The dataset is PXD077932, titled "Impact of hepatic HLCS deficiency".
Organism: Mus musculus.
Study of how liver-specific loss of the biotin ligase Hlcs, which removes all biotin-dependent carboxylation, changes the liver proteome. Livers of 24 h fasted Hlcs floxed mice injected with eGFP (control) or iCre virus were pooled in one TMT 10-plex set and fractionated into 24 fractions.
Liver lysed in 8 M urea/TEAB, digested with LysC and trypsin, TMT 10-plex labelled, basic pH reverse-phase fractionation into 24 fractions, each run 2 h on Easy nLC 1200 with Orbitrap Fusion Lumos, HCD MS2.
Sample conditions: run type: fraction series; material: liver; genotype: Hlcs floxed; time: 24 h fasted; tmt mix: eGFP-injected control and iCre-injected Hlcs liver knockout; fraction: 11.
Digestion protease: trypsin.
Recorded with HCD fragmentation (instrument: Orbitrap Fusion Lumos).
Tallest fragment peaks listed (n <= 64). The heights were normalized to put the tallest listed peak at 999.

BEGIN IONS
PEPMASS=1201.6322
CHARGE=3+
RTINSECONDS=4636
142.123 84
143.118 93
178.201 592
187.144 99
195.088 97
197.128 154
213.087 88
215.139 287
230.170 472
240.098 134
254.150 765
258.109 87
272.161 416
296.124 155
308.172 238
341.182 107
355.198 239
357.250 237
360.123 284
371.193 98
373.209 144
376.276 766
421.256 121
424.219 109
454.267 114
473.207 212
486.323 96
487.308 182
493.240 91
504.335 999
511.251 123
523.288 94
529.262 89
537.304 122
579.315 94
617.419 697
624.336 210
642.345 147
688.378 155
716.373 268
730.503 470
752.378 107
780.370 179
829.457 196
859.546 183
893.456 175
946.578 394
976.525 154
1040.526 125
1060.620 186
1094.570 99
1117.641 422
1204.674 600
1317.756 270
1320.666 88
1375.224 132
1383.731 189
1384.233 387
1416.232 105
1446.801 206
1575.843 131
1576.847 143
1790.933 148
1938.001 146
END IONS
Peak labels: {"187.144": "a2", "195.088": "internal GH", "197.128": "b2-H2O", "213.087": "internal PD", "215.139": "b2", "230.170": "cleaved tag", "240.098": "internal QE-H2O", "254.150": "b3-H2O", "258.109": "internal QE", "272.161": "b3", "308.172": "internal LGH", "360.123": "internal PDM(ox)", "373.209": "internal TGLT", "376.276": "y1", "421.256": "internal ILGH", "473.207": "internal IPDM(ox)", "486.323": "y2-H2O", "487.308": "y2-NH3", "504.335": "y2", "617.419": "y3", "642.345": "b7-H2O", "730.503": "y4", "859.546": "y5", "946.578": "y6", "1060.620": "y7", "1094.570": "y17++", "1117.641": "y8", "1204.674": "y9", "1317.756": "y10", "1446.801": "y11", "1575.843": "y12", "1576.847": "y12 iso1", "1790.933": "y14", "1938.001": "y15"}
Sequences that fit:
1) LTGLTSSIPDM(ox)ILGHLFSQEELSGNSELIQK(tmt) (high, 95%)
Theoretical neutral mass: 3601.8752 Da; Precursor error: -0.1 ppm; Intensity explained: 67%; From protein: Protein NDRG2 (Ndrg2, Q9QYG0); Taxon: Mus musculus; Residues whose order the peaks leave open: L1-T2, L4-G14, H15-L16, S18-Q19